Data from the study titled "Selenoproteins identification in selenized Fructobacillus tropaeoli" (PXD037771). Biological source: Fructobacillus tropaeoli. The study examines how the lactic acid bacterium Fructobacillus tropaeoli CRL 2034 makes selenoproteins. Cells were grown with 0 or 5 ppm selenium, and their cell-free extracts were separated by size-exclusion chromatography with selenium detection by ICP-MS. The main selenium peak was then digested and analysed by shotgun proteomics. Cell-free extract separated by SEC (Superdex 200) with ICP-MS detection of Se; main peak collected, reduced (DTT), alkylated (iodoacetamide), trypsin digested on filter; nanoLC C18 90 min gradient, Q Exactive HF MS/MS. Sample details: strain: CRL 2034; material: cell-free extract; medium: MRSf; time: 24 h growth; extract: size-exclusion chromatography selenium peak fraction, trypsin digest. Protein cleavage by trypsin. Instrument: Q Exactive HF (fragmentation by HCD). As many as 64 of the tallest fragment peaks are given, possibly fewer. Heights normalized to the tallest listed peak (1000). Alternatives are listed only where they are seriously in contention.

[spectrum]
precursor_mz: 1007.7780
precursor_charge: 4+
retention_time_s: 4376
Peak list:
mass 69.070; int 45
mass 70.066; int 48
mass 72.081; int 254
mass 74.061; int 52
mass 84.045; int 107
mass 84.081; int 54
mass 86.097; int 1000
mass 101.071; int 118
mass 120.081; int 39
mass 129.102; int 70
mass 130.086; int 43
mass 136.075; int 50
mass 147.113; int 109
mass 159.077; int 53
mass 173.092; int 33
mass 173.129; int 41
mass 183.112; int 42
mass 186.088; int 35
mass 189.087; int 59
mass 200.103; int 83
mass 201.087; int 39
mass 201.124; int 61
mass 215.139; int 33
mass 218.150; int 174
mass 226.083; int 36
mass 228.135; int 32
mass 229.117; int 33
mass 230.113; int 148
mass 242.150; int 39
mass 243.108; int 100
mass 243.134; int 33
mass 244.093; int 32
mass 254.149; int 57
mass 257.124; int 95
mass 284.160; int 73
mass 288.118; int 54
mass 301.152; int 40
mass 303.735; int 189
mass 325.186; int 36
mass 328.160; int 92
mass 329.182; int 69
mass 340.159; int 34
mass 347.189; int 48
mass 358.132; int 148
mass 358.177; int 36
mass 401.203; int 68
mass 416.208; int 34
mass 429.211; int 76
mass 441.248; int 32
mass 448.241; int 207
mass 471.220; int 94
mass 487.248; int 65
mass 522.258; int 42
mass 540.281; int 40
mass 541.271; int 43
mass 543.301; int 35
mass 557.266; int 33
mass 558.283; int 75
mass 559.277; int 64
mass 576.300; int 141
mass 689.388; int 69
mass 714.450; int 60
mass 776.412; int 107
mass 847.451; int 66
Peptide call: TSINAATSLAAVTQAQQTGAQAINQDILSAEIASLQTEAK, probable
Mods: none
Elemental formula: C169H287N49O64
Calculated monoisotopic mass: 4027.0709 Da
Explained intensity: 84%
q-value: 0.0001
Protein's organism: Fructobacillus tropaeoli
Observed mass: 4027.083 Da
Residues the ladder does not order: T1-S2, I3-N4, T7-I32
Peaks accounted for: 72.081: imm. V, 74.061: y_1^2+, 84.045: imm. E-H2O, 84.081: imm. K-NH3, 86.097: imm. L/I, 101.071: imm. Q, 129.102: y_1-H2O, 130.086: y_1-NH3, 147.113: y_1, 159.077: internal TG, 173.092: internal AT, 186.088: internal NA, 189.087: b_2, 200.103: internal QA, 201.087: internal AE, 201.124: y_2-NH3, 215.139: internal EI-CO, 218.150: y_2, 228.135: internal IN, 229.117: internal DI, 230.113: internal TQ, 242.150: internal LQ, 243.108: internal NQ, 243.134: internal EI, 244.093: internal QD, 257.124: internal QQ, 284.160: b_3-H2O, 288.118: internal SAE, 301.152: internal TQA, 328.160: internal QAQ, 329.182: y_3-H2O, 347.189: y_3, 358.132: internal NQD, 401.203: internal LSAE, 416.208: b_4, 429.211: internal TQAQ, 448.241: y_4, 471.220: internal INQD, 487.248: b_5, 540.281: b_6-H2O, 541.271: b_6-NH3, 558.283: b_6, 559.277: y_5-NH3, 576.300: y_5, 689.388: y_6, 776.412: y_7, 847.451: y_8